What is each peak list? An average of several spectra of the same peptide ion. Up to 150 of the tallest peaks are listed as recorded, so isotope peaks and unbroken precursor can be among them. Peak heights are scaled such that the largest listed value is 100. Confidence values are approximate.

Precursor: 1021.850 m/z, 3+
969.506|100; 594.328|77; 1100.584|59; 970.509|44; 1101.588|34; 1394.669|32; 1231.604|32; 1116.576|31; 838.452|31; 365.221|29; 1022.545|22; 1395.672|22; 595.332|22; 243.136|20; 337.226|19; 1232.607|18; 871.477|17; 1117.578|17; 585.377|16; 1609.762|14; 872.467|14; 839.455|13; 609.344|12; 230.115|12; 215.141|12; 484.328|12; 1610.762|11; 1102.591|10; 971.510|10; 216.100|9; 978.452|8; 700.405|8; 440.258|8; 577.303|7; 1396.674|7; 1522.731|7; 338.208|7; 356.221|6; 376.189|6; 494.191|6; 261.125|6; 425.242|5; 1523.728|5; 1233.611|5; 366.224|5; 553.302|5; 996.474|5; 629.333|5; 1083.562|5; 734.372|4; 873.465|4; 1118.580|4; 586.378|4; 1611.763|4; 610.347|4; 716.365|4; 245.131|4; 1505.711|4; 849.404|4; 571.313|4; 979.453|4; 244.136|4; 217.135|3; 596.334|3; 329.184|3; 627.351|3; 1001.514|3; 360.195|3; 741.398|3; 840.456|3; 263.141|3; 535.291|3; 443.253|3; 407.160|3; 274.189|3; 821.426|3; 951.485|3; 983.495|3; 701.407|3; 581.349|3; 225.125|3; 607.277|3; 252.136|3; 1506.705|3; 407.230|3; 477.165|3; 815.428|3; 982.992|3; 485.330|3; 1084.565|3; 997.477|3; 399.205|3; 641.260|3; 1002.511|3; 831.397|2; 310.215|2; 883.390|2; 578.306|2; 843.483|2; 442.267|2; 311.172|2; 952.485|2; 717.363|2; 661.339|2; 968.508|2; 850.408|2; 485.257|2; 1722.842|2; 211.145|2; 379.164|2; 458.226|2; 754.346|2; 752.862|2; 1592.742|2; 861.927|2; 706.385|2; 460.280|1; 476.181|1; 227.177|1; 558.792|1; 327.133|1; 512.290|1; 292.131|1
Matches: {"LELVEMEVRELLSQYDFPGDDTPIVR": "high"}
Modifications: none; Calculated monoisotopic mass: 3062.5271 Da; Bonds covered: 15 of 25
Peak labels: 969.506 y9 | 970.509 y9 iso1 | 1394.669 y12 | 1231.604 y11 | 1116.576 y10 | 1395.672 y12 iso1 | 243.136 b2 | 1232.607 y11 iso1 | 1117.578 y10 iso1 | 585.377 y5 | 1609.762 y14 | 215.141 a2 | 484.328 y4 | 1610.762 y14 iso1 | 971.510 y9 iso2 | 216.100 int(SQ) | 700.405 y6 | 1396.674 y12 iso2 | 1522.731 y13 | 338.208 b3-H2O | 356.221 b3 | 494.191 int(SQYD) | 1523.728 y13 iso1 | 1233.611 y11 iso2 | 1118.580 y10 iso2 | 586.378 y5 iso1 | 1611.763 y14 iso2 | 245.131 int(FP) | 1505.711 y13-NH3 | 244.136 b2 iso1 | 217.135 int(FP-CO) | 329.184 int(LSQ) | 443.253 int(ELLS) | 407.160 int(QYD) | 274.189 y2 | 983.495 y17^2 iso1 | 701.407 y6 iso1 | 225.125 b2-H2O | 1506.705 y13-NH3 iso1 | 815.428 y7 | 982.992 y17^2 | 485.330 y4 iso1 | 310.215 int(PIV) | 442.267 int(LLSQ) | 311.172 int(LSQ-H2O) | 485.257 y9^2 | 1722.842 y15 | 211.145 int(PI) | 379.164 int(SQY) | 752.862 y13-H2O^2 | 1592.742 y14-NH3 | 861.927 y15^2 | 227.177 int(LL) | 558.792 y10^2 | 292.131 int(QY)

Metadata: The biological source of the sample is Escherichia coli. Fragmentation type: HCD.